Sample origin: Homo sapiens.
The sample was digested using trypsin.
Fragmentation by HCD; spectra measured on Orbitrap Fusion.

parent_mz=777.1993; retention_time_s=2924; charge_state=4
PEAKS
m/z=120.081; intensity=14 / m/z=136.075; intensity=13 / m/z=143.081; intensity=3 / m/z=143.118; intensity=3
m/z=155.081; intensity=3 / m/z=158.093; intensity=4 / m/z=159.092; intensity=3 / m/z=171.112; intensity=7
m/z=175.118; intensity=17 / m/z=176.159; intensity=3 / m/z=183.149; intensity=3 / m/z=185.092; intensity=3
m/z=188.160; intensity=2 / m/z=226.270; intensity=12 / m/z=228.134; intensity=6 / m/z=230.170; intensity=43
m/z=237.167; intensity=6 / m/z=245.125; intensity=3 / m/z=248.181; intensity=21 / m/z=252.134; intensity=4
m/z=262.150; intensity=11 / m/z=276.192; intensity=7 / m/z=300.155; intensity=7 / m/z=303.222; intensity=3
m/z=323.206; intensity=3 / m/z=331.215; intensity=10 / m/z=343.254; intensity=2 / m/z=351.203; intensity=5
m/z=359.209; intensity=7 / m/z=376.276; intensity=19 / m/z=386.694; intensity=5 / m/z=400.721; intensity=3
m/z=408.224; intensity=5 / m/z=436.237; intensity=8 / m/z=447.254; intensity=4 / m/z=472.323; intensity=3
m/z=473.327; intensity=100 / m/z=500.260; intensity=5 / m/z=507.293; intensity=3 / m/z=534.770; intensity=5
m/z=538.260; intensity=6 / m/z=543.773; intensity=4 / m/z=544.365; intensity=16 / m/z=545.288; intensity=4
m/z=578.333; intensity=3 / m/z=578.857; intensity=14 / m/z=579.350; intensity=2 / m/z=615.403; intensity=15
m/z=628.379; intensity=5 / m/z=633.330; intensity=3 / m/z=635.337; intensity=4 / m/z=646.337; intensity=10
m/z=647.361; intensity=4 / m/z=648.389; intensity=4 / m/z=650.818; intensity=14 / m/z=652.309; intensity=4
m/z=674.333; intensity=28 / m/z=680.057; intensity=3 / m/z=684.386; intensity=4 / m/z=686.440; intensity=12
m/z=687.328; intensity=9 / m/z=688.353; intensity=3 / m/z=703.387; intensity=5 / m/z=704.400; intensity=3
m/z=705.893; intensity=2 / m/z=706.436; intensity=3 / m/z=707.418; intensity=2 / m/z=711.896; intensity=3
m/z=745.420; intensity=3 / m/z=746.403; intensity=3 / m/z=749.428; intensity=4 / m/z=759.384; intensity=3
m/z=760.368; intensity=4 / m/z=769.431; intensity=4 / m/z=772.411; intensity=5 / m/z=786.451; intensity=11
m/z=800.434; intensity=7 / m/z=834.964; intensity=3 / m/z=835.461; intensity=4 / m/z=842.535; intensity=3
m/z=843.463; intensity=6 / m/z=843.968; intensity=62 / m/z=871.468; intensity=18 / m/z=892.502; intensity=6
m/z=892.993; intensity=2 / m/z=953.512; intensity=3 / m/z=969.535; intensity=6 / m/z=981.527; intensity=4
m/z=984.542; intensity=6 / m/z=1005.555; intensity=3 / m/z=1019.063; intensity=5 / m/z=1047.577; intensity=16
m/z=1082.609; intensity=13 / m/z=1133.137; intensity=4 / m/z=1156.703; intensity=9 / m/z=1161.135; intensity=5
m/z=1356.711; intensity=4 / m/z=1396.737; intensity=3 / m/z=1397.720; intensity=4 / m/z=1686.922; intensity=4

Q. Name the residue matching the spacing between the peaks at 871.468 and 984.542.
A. Here the gap is 113.074, a match for leucine or isoleucine (L/I) with its residue mass of 113.084.

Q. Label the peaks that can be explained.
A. 376.276 y1 | 473.327 y2 | 237.167 y2 2+ | 544.365 y3 | 615.403 y4 | 686.440 y5 | 842.535 y7 | 331.215 b1 | 800.434 b6 | 871.468 b7 | 984.542 b8 | 786.451 b11 2+ | 1686.922 b12 | 843.968 b12 2+ | 892.502 b13 2+ | 969.535 b15 2+ | 1019.063 b16 2+ | 1047.577 b17 2+ | 1161.135 b20 2+ | 834.964 b12-H2O 2+ | 835.461 b12-NH3 2+ | 303.222 a1 | 143.081 internal AA | 143.118 internal VA-CO | 155.081 internal PG | 171.112 internal VA | 185.092 internal PS | 228.134 internal GVA | 252.134 internal PPG | 300.155 internal DLA | 351.203 internal PPGV | 408.224 internal PPGVG | 507.293 internal PPGVGV | 230.170 tag ion

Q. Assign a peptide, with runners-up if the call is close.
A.
1. (tmt)-TPSGDLAITEK(tmt)DPPGVGVAGVAAAPK(tmt) (very strong, 99%)